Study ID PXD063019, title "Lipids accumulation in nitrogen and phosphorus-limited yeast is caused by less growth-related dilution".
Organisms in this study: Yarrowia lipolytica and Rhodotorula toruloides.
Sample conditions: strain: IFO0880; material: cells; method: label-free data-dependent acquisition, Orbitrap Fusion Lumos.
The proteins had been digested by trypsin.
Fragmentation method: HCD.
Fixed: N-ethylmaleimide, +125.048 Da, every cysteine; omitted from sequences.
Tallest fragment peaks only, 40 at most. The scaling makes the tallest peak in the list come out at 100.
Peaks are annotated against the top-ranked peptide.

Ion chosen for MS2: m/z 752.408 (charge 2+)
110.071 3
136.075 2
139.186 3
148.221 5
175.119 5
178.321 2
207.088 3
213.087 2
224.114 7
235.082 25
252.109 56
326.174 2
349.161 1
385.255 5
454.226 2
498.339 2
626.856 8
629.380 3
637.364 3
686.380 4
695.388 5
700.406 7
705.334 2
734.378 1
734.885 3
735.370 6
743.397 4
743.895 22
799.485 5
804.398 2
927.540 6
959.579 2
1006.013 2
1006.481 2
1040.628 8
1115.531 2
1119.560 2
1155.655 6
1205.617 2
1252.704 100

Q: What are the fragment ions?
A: 175.12 y(1) | 385.26 y(3) | 498.34 y(4) | 629.38 y(5) | 799.49 y(7) | 927.54 y(8) | 1040.63 y(9) | 1155.66 y(10) | 1252.70 y(11) | 626.86 y(11)^2+ | 695.39 y(12)^2+ | 252.11 b(2) | 349.16 b(3) | 705.33 b(6) | 804.40 b(7) | 1006.48 b(9) | 1119.56 b(10) | 686.38 y(12)-H2O^2+ | 235.08 b(2)-NH3 | 224.11 a(2) | 743.40 prec-H2O^2+ | 743.90 prec-NH3^2+ | 213.09 internal-PD | 454.23 internal-PDLQ | 110.07 immonium H

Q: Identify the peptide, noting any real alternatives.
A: NHPDLQVAMLPIR
Posterior probability: 0.99

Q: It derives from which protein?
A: O-methyltransferase-domain containing protein (AAT19DRAFT_13444, A0A2T0AEK2, Rhodotorula toruloides), residues 296 to 308 (shared; other genes: 3).

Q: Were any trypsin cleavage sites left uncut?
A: It has none.